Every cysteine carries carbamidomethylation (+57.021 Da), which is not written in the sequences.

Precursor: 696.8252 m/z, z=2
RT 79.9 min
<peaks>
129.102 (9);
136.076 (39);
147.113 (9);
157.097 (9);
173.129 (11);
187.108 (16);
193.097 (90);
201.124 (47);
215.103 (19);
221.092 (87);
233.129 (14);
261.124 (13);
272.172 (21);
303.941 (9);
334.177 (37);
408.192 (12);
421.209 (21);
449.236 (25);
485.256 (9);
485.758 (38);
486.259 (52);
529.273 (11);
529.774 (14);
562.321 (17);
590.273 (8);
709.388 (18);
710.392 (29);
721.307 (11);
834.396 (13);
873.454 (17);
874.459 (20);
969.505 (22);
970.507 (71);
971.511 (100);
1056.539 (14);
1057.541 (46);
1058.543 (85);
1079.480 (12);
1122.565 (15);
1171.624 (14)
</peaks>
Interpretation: DVVNMLMYHDR - 90%
Monoisotopic mass: 1391.6326 Da
Error: +2.3 ppm
Explained intensity: 11%
Backbone bonds with an ion: 5 of 10
From protein: Glycogen phosphorylase, brain form (Pygb, Q8CI94)
Explained peaks:
immonium Y	136.076
a2	187.108
b2	215.103
y4	590.273
y5	721.307
y6	834.396
y8	1079.480

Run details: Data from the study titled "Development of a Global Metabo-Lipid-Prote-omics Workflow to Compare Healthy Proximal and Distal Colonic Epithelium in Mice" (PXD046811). The material is from Mus musculus. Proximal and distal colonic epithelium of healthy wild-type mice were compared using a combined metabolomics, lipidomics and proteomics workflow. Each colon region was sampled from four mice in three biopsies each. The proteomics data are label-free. Recorded for this sample: genotype: wild type; health: healthy. The enzyme used for digestion was trypsin. Note that the data were acquired on Q Exactive HF-X with HCD fragmentation.